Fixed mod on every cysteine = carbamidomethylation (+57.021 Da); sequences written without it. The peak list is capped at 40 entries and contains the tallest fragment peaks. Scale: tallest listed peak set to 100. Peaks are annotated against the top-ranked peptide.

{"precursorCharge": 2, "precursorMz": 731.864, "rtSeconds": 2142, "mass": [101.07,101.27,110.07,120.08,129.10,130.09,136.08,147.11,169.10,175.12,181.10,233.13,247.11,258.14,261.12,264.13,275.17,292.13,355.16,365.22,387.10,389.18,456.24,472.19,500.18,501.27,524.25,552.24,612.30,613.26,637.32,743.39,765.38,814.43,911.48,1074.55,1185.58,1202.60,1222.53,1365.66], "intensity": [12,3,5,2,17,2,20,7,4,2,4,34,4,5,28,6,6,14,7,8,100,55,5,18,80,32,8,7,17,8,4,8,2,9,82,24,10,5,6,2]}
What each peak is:
101.07: immonium Q
129.10: y1-H2O
130.09: y1-NH3
136.08: immonium Y
147.11: y1
169.10: PA internal
233.13: a2
258.14: y2-NH3
261.12: b2
264.13: YQ-CO internal
275.17: y2
292.13: YQ internal
355.16: PEQ internal
389.18: b3
456.24: y8++
501.27: y4
524.25: a4
552.24: b4
612.30: y5-H2O
637.32: PALT(fo)PE internal
743.39: y6
814.43: y7
911.48: y8
1074.55: y9
1185.58: y10-NH3
1202.60: y10
1365.66: y11
Best candidate: PYQYPALT(fo)PEQK - very likely
Chemical formula: C68H99N15O21
Monoisotopic mass: 1461.7140 Da
Intensity explained: 64%
Cleavages seen: 9 of 11
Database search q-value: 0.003
Order not fixed by the main ion series: L7-T8, P9-E10

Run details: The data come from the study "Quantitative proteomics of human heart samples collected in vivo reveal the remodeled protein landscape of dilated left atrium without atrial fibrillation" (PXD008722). The sample was sourced from Homo sapiens. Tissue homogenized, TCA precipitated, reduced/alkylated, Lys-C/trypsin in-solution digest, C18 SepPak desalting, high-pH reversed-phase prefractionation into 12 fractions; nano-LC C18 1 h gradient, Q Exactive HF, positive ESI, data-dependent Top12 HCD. Recorded for this sample: material: right atrium biopsy; clinical group: mitral valve regurgitation; fraction: 1. Protease for the digest: trypsin. Fragmentation method: HCD.